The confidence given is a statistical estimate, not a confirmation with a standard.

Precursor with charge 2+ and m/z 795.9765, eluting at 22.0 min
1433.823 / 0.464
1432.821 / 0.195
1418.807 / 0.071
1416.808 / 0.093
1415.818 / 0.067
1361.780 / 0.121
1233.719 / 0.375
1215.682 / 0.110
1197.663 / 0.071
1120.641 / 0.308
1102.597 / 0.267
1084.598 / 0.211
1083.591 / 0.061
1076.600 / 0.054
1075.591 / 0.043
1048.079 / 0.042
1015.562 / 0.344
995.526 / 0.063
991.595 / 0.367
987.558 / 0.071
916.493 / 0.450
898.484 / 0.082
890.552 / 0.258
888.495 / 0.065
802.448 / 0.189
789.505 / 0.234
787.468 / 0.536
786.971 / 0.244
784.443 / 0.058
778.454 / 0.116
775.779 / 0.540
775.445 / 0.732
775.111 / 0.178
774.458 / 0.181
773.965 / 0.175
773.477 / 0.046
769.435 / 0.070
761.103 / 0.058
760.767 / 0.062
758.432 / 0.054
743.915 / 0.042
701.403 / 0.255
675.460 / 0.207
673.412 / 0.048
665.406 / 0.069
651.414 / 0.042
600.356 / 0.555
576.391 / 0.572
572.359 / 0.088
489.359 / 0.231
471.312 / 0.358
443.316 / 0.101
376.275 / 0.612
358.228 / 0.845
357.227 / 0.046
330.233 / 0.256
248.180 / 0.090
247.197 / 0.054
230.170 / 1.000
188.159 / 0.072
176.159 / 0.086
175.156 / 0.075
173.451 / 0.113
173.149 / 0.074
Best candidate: (tmt)-QLETTNVSLK(tmt)
Estimated probability: 0.99
PTMs: a TMT 6/10/11-plex tag on the N-terminus and a TMT 6/10/11-plex tag on K10; Theoretical neutral mass: 1589.9394 Da; Precursor error: -0.6 ppm; Share of listed intensity explained: 68%; Bonds covered: 9 of 9; Protein match: GDP-mannose 3,5-epimerase (At5g28840, Q93VR3); Protein positions: 152-161; Organism: Arabidopsis thaliana; Observed mass: 1589.938 Da
Peak assignments:
| m/z | ion |
|---|---|
| 376.275 | y1 |
| 489.359 | y2 |
| 576.391 | y3 |
| 675.460 | y4 |
| 789.505 | y5 |
| 890.552 | y6 |
| 991.595 | y7 |
| 1120.641 | y8 |
| 1233.719 | y9 |
| 358.228 | b1 |
| 471.312 | b2 |
| 600.356 | b3 |
| 701.403 | b4 |
| 802.448 | b5 |
| 916.493 | b6 |
| 1015.562 | b7 |
| 1102.597 | b8 |
| 1215.682 | b9 |
| 784.443 | b5-H2O |
| 898.484 | b6-H2O |
| 1197.663 | b9-H2O |
| 330.233 | a1 |
| 443.316 | a2 |
| 572.359 | a3 |
| 673.412 | a4 |
| 774.458 | a5 |
| 888.495 | a6 |
| 786.971 | p-H2O++ |
| 787.468 | p-NH3++ |
| 230.170 | tag ion |

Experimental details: In terms of species, the sample is from Arabidopsis thaliana. Sample details: material: seedling. The digest was prepared with trypsin. Instrument and fragmentation method: Q Exactive, HCD.